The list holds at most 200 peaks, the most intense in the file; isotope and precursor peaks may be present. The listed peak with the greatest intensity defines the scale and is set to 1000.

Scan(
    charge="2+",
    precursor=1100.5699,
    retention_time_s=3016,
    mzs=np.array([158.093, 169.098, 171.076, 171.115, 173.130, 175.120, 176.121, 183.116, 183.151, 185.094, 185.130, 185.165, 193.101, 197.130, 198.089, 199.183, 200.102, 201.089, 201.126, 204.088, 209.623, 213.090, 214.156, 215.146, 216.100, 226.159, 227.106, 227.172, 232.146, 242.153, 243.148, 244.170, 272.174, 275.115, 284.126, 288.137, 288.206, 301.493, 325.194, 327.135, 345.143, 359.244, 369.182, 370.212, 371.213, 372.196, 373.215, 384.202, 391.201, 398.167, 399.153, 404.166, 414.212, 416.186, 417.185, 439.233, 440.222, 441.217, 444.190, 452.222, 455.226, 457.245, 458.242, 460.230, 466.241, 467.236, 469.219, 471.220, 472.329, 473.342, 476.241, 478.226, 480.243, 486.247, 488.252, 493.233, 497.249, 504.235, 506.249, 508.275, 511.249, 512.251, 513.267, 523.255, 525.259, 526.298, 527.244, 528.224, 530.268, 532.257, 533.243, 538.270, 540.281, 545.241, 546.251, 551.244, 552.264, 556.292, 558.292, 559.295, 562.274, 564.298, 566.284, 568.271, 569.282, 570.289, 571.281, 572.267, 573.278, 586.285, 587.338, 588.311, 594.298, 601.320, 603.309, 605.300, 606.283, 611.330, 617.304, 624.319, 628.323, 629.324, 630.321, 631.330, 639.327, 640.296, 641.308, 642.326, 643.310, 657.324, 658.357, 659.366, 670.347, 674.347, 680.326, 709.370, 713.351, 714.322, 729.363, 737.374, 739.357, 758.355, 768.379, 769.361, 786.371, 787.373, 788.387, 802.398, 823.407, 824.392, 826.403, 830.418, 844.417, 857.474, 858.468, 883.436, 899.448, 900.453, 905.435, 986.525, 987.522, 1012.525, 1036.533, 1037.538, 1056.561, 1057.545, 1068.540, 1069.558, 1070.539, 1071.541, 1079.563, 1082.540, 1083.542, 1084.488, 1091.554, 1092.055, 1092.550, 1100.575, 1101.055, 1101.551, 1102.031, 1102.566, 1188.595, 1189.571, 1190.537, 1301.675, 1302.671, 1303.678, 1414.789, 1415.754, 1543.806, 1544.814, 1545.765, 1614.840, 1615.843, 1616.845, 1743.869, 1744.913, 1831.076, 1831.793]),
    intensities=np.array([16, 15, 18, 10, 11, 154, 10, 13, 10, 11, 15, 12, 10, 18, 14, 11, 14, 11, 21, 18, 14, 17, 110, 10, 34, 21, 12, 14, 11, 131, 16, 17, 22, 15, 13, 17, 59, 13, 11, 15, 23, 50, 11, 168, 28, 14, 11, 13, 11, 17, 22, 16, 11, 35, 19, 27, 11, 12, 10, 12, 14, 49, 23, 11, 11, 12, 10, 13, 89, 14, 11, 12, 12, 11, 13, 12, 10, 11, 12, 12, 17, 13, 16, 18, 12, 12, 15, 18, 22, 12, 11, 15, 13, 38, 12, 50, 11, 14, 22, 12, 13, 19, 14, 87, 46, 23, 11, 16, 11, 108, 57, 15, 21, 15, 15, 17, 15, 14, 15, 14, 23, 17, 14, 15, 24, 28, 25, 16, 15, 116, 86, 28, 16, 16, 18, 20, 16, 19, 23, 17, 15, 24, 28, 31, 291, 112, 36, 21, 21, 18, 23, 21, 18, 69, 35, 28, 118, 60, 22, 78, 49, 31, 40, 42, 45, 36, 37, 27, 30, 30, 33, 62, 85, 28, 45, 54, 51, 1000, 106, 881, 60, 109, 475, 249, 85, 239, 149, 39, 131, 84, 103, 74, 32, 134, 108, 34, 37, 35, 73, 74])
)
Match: (cam)-IAQSEAELISDEAQADLALR, moderate
Precursor neutral mass: 2199.125 Da
What each peak is: 175.120 -> y(1); 288.206 -> y(2); 359.244 -> y(3); 472.329 -> y(4); 857.474 -> y(8); 986.525 -> y(9); 1188.595 -> y(11); 1301.675 -> y(12); 1414.789 -> y(13); 1543.806 -> y(14); 1614.840 -> y(15); 1743.869 -> y(16); 171.115 -> b(1); 242.153 -> b(2); 370.212 -> b(3); 457.245 -> b(4); 586.285 -> b(5); 657.324 -> b(6); 786.371 -> b(7); 899.448 -> b(8); 1012.525 -> b(9); 158.093 -> y(1)-NH3; 1083.542 -> y(10)-H2O; 642.326 -> y(12)-H2O²⁺; 439.233 -> b(4)-H2O; 440.222 -> b(4)-NH3; 568.271 -> b(5)-H2O; 640.296 -> b(6)-NH3; 1082.540 -> b(10)-NH3; 214.156 -> a(2); 558.292 -> a(5); 1091.554 -> parent-H2O²⁺; 173.130 -> int(IS-CO); 183.116 -> int(IS-H2O); 185.130 -> int(LA); 198.089 -> int(QS-H2O); 200.102 -> int(AQ); 201.089 -> int(EA); 201.126 -> int(IS); 216.100 -> int(QS); 345.143 -> int(QSE); 176.121 -> y(1) M+1; 371.213 -> b(3) M+1; 559.295 -> a(5) M+1; 787.373 -> b(7) M+1; 900.453 -> b(8) M+1; 987.522 -> y(9) M+1; 1092.055 -> parent-H2O²⁺ M+1; 1092.550 -> parent-H2O²⁺ M+2; 1302.671 -> y(12) M+1; 1303.678 -> y(12) M+2; 1544.814 -> y(14) M+1; 1615.843 -> y(15) M+1; 1616.845 -> y(15) M+2

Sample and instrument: Sample: Homo sapiens. Experimental condition: material: kidney biopsy, formalin-fixed paraffin-embedded; clinical group: focal segmental glomerulosclerosis (children). Digestion: trypsin. Run on Q Exactive HF, fragmented with HCD.